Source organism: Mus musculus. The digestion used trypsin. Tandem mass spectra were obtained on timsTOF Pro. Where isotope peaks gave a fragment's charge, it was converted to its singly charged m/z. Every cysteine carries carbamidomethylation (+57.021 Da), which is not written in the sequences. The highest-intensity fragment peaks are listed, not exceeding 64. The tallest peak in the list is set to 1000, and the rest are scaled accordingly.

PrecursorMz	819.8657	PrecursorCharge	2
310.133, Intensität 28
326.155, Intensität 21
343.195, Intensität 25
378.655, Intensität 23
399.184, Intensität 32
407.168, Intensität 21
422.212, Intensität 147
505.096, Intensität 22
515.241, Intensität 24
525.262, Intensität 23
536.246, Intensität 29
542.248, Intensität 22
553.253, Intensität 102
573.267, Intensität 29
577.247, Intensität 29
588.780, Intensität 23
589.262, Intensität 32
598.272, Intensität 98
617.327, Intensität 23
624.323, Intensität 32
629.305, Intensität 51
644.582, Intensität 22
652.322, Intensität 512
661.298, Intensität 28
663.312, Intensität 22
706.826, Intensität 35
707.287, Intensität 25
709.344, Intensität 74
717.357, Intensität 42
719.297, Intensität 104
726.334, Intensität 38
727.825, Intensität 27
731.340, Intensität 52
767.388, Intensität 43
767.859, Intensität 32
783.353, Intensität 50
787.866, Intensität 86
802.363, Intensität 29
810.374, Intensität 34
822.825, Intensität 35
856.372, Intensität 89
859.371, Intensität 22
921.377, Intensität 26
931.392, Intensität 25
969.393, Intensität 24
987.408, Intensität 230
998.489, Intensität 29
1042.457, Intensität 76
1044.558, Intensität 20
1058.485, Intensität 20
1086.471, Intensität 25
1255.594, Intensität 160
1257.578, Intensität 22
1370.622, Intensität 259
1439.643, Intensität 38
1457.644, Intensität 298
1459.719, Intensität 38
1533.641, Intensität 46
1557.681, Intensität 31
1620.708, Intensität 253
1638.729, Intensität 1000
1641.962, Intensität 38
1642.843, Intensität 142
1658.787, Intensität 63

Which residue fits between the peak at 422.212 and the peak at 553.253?
The interval measures 131.041 and matches methionine (M), residue mass 131.040.

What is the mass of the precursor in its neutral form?
Mass (neutral) 1637.717 Da, computed as (m/z − 1.00728) × 2.

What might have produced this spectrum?
HQGVMVGM(+15.99)GQK(+86.04)DSY
Assignment confidence: good
Alternatives: -

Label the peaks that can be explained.
internal QK(+86.04): 343.195
b4: 422.212
a5: 525.262
b5: 553.253
y4: 598.272
b6: 652.322
b7: 709.344
y5: 726.334
y6: 783.353
prec-CH4SO++: 787.866
b8: 856.372
y8-H2O: 969.393
y8: 987.408
y9: 1086.471
b11: 1255.594
b12: 1370.622
b13-H2O: 1439.643
b13: 1457.644
prec: 1638.729

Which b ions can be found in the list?
b4, b5, b6, b7, b8, b11, b12 and b13.

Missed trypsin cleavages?
Missed sites: 0.

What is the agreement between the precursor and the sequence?
Against the calculated m/z of 819.8662, the error is -0.6 ppm.